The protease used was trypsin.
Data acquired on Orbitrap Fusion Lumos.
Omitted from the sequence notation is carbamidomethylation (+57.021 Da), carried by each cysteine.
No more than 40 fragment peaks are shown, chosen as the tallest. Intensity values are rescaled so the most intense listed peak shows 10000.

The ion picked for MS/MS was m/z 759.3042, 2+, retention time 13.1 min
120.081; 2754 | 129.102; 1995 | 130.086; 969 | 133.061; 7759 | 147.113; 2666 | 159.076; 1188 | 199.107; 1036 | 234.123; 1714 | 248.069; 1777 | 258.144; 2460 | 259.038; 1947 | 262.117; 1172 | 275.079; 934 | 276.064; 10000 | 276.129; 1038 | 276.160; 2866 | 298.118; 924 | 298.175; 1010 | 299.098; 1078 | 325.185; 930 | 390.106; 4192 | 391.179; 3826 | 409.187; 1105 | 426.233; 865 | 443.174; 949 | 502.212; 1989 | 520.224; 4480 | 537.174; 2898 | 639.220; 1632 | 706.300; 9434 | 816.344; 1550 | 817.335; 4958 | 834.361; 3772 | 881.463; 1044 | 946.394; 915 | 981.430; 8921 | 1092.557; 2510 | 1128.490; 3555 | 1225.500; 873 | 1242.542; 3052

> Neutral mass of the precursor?
The value is 1516.594 Da, the product of (m/z − 1.00728) and 2.

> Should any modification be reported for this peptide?
No, nothing to report.

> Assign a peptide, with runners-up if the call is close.
DCNFFQWEDEK
Confidence in the match: high, 99%

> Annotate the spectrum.
276.064	b2
706.300	y5
981.430	y7
817.335	y6-NH3
520.224	y4
390.106	b3
391.179	y3
834.361	y6
1128.490	y8
1242.542	y9
537.174	b4
120.081	Imm-F
147.113	y1
258.144	y2-H2O
129.102	y1-H2O
502.212	y4-H2O
248.069	a2
234.123	internal NF-CO
816.344	y6-H2O
262.117	internal NF
409.187	internal NFF
130.086	y1-NH3
275.079	internal CN
1225.500	y9-NH3

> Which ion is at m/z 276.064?
m/z 276.064 = b2; the first 2 residues (DC), charge 1+.

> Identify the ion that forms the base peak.
At m/z 276.064 the ion is b2, which denotes the first 2 residues (DC), charge 1+.

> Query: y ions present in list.
y1, y3, y4, y5, y6, y7, y8 and y9.